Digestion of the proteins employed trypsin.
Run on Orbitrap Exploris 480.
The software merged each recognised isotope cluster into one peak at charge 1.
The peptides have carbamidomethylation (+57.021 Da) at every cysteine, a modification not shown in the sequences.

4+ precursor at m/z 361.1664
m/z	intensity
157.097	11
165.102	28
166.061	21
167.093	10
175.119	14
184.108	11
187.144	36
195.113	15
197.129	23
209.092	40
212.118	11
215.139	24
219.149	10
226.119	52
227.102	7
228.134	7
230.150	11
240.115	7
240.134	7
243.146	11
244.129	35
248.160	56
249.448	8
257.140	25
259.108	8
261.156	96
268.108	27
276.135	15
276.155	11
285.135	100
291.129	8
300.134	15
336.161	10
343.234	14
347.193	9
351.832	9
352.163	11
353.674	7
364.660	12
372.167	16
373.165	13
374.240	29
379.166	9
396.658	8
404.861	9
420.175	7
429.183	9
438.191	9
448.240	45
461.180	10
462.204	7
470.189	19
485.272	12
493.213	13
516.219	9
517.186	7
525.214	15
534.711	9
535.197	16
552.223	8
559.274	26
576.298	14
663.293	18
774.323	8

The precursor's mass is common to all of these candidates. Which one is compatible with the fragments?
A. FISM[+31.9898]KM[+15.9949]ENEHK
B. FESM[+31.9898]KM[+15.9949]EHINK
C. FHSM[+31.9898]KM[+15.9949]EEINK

(C)

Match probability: 0.85
Explained peaks: 261.156 y_2; 374.240 y_3; 285.135 b_2; 372.167 b_3; 535.197 b_4; 663.293 b_5; 470.189 b_7^2; 534.711 b_8^2; 243.146 y_2-H2O; 244.129 y_2-NH3; 485.272 y_4-H2O; 517.186 b_4-H2O; 396.658 b_6-H2O^2; 461.180 b_7-H2O^2; 257.140 a_2; 379.166 SM[+31.9898]K internal